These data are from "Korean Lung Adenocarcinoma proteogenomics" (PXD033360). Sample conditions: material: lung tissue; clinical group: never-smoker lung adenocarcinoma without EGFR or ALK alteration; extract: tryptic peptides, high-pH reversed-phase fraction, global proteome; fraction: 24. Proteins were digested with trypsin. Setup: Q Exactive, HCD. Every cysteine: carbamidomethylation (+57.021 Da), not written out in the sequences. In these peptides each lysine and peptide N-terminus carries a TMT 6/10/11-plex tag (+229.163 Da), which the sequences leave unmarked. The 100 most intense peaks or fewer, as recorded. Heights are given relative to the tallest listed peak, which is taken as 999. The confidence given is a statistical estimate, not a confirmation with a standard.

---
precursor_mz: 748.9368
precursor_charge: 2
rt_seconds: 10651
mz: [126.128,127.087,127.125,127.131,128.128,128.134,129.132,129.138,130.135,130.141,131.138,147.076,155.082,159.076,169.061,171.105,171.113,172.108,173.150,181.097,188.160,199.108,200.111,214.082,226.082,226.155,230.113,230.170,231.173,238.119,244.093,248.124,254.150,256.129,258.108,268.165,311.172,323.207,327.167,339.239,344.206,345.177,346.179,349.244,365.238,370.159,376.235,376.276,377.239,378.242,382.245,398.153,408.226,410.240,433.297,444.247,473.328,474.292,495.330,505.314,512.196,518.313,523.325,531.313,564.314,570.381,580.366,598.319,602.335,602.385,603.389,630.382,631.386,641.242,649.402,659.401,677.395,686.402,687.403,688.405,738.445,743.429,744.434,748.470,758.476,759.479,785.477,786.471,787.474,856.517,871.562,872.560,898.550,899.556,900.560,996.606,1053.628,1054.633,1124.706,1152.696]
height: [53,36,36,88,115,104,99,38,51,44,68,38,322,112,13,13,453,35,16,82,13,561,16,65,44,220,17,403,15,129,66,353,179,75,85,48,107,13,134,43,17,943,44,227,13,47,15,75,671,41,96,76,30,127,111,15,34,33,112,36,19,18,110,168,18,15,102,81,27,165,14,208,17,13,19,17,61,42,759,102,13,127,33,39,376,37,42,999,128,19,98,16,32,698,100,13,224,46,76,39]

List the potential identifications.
{"FPGVGVLPGVPTGA": 0.99}

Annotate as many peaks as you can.
147.08 is y2 +GA, 248.12 is y3 +T, 345.18 is y4 +P, 444.25 is y5 +V, 598.32 is y7 +PG, 377.24 is b1 +F, 474.29 is b2 +P, 531.31 is b3 +G, 630.38 is b4 +V, 687.40 is b5 +G, 786.47 is b6 +V, 899.56 is b7 +L, 996.61 is b8 +P, 1053.63 is b9 +G, 1152.70 is b10 +V, 230.11 is y3-H2O, 327.17 is y4-H2O, 349.24 is a1, 602.39 is a4, 758.48 is a6, 871.56 is a7, 1124.71 is a10, 127.09 is int PG-CO, 155.08 is int PG, 159.08 is int TG, 171.11 is int PT-CO, 181.10 is int PT-H2O, 199.11 is int PT, 238.12 is int PTG-H2O, 254.15 is int PGV, 256.13 is int PTG, 268.17 is int LPG, 311.17 is int PGVG, 410.24 is int PGVGV, 523.33 is int PGVGVL, 230.17 is whole tag, 126.13 is reporter ion, 127.13 is reporter ion, 127.13 is reporter ion, 128.13 is reporter ion, 128.13 is reporter ion, 129.13 is reporter ion, 129.14 is reporter ion, 130.14 is reporter ion, 130.14 is reporter ion, 131.14 is reporter ion, 200.11 is int PT isotope, 231.17 is whole tag isotope, 346.18 is y4 isotope, 378.24 is b1 isotope, 603.39 is a4 isotope, 631.39 is b4 isotope, 688.41 is b5 isotope, 759.48 is a6 isotope, 787.47 is b6 isotope, 872.56 is a7 isotope, 900.56 is b7 isotope, 1054.63 is b9 isotope

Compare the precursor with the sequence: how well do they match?
Since the calculated m/z is 748.9374, the error works out to -0.7 ppm.